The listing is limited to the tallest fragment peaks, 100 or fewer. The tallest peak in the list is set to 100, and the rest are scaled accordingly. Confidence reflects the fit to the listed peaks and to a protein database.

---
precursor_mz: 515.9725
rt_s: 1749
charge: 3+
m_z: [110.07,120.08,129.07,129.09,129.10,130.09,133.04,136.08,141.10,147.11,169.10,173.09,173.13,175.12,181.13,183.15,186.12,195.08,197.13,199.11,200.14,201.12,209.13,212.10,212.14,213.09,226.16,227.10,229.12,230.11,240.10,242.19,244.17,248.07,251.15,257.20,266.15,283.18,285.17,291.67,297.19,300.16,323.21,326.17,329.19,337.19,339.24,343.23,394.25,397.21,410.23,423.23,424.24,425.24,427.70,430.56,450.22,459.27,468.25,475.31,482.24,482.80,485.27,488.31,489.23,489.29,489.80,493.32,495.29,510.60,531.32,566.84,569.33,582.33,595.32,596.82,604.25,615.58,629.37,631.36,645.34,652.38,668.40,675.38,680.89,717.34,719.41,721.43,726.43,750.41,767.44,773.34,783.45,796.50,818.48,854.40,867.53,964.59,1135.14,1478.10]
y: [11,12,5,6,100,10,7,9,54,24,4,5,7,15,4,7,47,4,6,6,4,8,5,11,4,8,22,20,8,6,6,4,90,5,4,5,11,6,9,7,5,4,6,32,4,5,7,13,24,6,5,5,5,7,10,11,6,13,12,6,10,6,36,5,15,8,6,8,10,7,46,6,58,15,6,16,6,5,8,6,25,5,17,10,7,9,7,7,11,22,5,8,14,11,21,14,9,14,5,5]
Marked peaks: 147.11 = y1 +K; 244.17 = y2 +P; 343.23 = y3 +V; 569.33 = y5 +PE; 285.17 = y5++; 668.40 = y6 +V; 796.50 = y7 +K; 867.53 = y8 +A; 964.59 = y9 +P; 482.80 = y9++; 531.32 = y10++ +P; 566.84 = y11++ +A; 631.36 = y12++ +E; 680.89 = y13++ +V; 186.12 = b1 +(cam)-K; 485.27 = b4 +VEA; 582.33 = b5 +P; 291.67 = b5++; 750.41 = b7 +PA; 489.29 = b9++ +KV; 129.10 = y1-H2O; 130.09 = y1-NH3; 226.16 = y2-H2O; 397.21 = b3-NH3; 199.11 = b3-NH3++; 468.25 = b4-NH3; 257.20 = a2; 266.15 = APP internal; 297.19 = PAK internal; 300.16 = VEA internal; 326.17 = VPE internal; 337.19 = APPA internal; 394.25 = PPAK internal; 423.23 = PEVP internal; 425.24 = VPEV internal; 493.32 = PPAKV internal
ID: (cam)-KVEAPPAKVPEVPK
Posterior probability: 0.75
Also possible: K(cam)VEAPPAKVPEVPK, probability 0.10
The doubt is over which residue is modified.
Organism: Sus scrofa

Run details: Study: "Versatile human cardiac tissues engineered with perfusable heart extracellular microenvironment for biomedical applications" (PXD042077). The biological material was derived from Sus scrofa domesticus. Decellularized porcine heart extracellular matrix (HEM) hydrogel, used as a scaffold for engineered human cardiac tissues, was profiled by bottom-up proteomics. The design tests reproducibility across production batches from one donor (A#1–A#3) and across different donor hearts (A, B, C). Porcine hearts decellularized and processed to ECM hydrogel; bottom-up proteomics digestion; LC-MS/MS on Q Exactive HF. Sample details: material: decellularized heart extracellular matrix hydrogel. Digestion was done with trypsin. Mass spectrometer Q Exactive HF, fragmentation HCD.